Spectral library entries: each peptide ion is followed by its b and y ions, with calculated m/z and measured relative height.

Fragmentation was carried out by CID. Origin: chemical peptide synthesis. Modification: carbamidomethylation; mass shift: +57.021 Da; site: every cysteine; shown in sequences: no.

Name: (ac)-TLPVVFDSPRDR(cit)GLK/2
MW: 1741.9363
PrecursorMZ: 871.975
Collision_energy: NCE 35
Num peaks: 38
257.150 20 b2
260.197 50 y2
317.218 689 y3
354.202 140 b3
453.271 250 b4
465.262 180 y8++
474.303 150 y4
522.775 60 y9++
552.339 310 b5
577.814 10 b10++
589.330 30 y5
596.309 90 y10++
635.327 60 b11++
645.844 120 y11++
695.378 110 y12++
699.408 160 b6
713.870 110 b12++
742.381 120 b13++
743.904 999 y13++
745.432 140 y6
798.923 220 b14++
800.446 210 y14++
814.435 360 b7
842.484 789 y7
901.467 20 b8
929.516 949 y8
998.519 70 b9
1044.543 210 y9
1154.620 60 b10
1191.612 410 y10
1269.647 749 b11
1290.680 80 y11
1389.749 40 y12
1426.733 110 b12
1483.754 50 b13
1486.801 150 y13
1596.838 160 b14
1599.885 10 y14

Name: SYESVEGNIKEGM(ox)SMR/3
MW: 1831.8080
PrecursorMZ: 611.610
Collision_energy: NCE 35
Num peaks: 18
251.103 120 b2
380.145 60 b3
427.697 30 y7++
467.177 20 b4
484.239 20 y8++
541.260 20 y9++
566.246 40 b5
569.771 120 y10++
597.248 50 y5
634.292 320 y11++
683.826 130 y12++
695.288 30 b6
720.819 10 b13++
726.291 40 y6
727.342 340 y13++
752.310 10 b7
791.864 999 y14++
979.437 20 b9

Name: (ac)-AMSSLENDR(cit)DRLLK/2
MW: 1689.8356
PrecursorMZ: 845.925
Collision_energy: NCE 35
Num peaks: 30
245.095 30 b2
260.197 20 y2
332.127 20 b3
373.281 70 y3
419.159 80 b4
529.382 999 y4
532.244 160 b5
580.307 80 y9++
636.849 50 y10++
644.409 749 y5
659.788 330 b11++
661.286 290 b6
680.365 70 y11++
716.330 300 b12++
723.881 150 y12++
772.872 180 b13++
775.329 60 b7
789.401 500 y13++
801.494 539 y6
890.356 170 b8
916.521 120 y7
1030.564 170 y8
1047.441 50 b9
1159.607 70 y9
1162.468 180 b10
1272.691 50 y10
1318.569 20 b11
1431.653 110 b12
1446.755 30 y12
1544.737 430 b13

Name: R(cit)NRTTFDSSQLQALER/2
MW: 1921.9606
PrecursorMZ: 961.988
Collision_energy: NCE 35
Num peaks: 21
488.283 10 y4
597.779 10 b10++
616.341 20 y5
718.350 30 b12++
729.425 20 y6
777.400 20 b6
826.424 270 y14++
857.484 30 y7
874.932 170 b15++
883.445 599 y15++
892.427 539 b7
944.516 360 y8
1031.548 999 y9
1146.575 60 y10
1194.550 10 b10
1293.643 30 y11
1394.691 30 y12
1435.692 20 b12
1495.739 60 y13
1651.840 20 y14
1748.856 60 b15

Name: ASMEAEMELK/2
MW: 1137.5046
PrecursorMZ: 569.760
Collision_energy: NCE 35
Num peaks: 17
260.197 120 y2
290.117 30 b3
325.165 60 y5++
389.239 130 y3
419.159 190 b4
490.197 999 b5
520.280 330 y4
534.241 170 y9++
619.239 110 b6
649.323 450 y5
720.360 709 y6
750.280 80 b7
849.402 569 y7
879.322 130 b8
980.443 310 y8
992.406 220 b9
1067.475 10 y9

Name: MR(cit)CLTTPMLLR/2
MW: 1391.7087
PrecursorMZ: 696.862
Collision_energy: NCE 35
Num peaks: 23
288.203 50 y2
289.133 180 b2
332.151 10 b5++
401.287 40 y3
431.202 30 b7++
449.164 160 b3
496.722 20 b8++
532.328 40 y4
552.799 120 y9++
562.248 240 b4
609.806 20 b10++
629.380 869 y5
631.341 120 y10++
663.295 170 b5
730.428 470 y6
764.343 100 b6
831.476 719 y7
861.396 20 b7
944.560 250 y8
992.436 10 b8
1104.590 999 y9
1105.520 230 b9
1218.604 80 b10

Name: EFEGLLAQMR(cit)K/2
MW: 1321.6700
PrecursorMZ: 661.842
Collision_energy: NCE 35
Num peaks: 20
277.118 60 b2
304.198 70 y2
406.161 60 b3
435.238 270 y3
459.266 10 y8++
463.182 20 b4
523.787 130 y9++
563.297 529 y4
576.266 240 b5
597.321 20 y10++
634.334 999 y5
689.350 270 b6
747.418 879 y6
760.388 260 b7
860.502 80 y7
888.446 150 b8
917.524 310 y8
1019.487 100 b9
1046.566 140 y9
1176.572 210 b10

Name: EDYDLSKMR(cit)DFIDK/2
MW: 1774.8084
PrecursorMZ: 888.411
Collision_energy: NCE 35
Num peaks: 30
262.140 40 y2
463.226 20 y7++
491.713 60 b8++
522.292 819 y4
523.167 200 b4
527.273 10 y8++
570.255 30 b9++
627.769 50 b10++
636.251 130 b5
637.319 999 y5
684.845 110 y11++
701.303 30 b11++
723.283 90 b6
757.845 190 b12++
766.377 290 y12++
794.404 240 y6
815.359 240 b13++
823.890 230 y13++
851.378 50 b7
925.445 210 y7
982.419 100 b8
1053.540 70 y8
1139.504 70 b9
1140.572 260 y9
1253.656 110 y10
1254.531 470 b10
1368.683 40 y11
1514.683 60 b12
1629.710 60 b13
1646.773 10 y13

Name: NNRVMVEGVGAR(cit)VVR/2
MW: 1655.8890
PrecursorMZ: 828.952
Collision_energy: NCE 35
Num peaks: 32
274.187 20 y2
373.256 320 y3
379.238 20 y7++
385.194 140 b3
484.263 70 b4
500.256 10 b9++
521.804 40 y10++
530.341 100 y4
564.285 60 b11++
601.378 60 y5
615.303 140 b5
636.858 30 y12++
642.828 90 b12++
658.399 190 y6
692.362 40 b13++
714.372 360 b6
714.909 210 y13++
741.896 40 b14++
757.468 240 y7
771.930 639 y14++
814.489 819 y8
843.414 999 b7
900.436 120 b8
943.532 250 y9
999.504 500 b9
1056.526 70 b10
1127.563 180 b11
1173.641 220 y11
1272.709 210 y12
1284.648 130 b12
1383.716 100 b13
1482.785 300 b14

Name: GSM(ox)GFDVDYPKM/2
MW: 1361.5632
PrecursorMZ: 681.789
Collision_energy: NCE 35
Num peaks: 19
278.153 50 y2
292.096 30 b3
349.118 50 b4
375.206 909 y3
496.186 80 b5
507.734 20 y8++
538.269 539 y4
609.762 450 y10++
611.213 140 b6
653.296 549 y5
710.281 220 b7
752.365 80 y6
825.308 260 b8
867.392 250 y7
988.372 999 b9
1014.460 40 y8
1071.482 350 y9
1085.424 60 b10
1213.519 20 b11

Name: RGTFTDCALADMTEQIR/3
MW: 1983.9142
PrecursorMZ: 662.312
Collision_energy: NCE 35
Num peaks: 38
288.203 190 y2
323.680 20 y5++
389.200 70 y6++
416.262 240 y3
419.679 40 b7++
446.713 70 y7++
455.198 120 b8++
462.246 40 b4
482.232 80 y8++
511.740 549 b9++
538.774 230 y9++
545.304 340 y4
547.258 350 b10++
563.294 50 b5
574.292 40 y10++
604.772 649 b11++
646.352 509 y5
654.308 390 y11++
670.292 40 b12++
678.321 10 b6
711.821 140 y12++
720.816 230 b13++
762.345 10 y13++
777.392 280 y6
785.337 220 b14++
835.879 30 y14++
838.351 80 b7
849.367 450 b15++
886.403 40 y15++
892.419 370 y7
905.909 999 b16++
909.388 210 b8
914.914 20 y16++
963.456 230 y8
1022.472 100 b9
1076.541 20 y9
1093.510 80 b10
1208.536 80 b11

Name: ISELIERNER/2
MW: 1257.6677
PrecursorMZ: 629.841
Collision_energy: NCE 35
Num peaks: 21
201.123 30 b2
304.162 50 y2
330.166 260 b3
352.178 10 y5++
408.720 40 y6++
418.204 250 y3
443.250 200 b4
465.262 999 y7++
529.783 150 y8++
542.785 20 b9++
556.334 100 b5
573.299 210 y9++
574.306 400 y4
685.377 60 b6
703.348 60 y5
816.432 40 y6
841.478 110 b7
929.516 20 y7
955.521 110 b8
1058.559 10 y8
1084.563 709 b9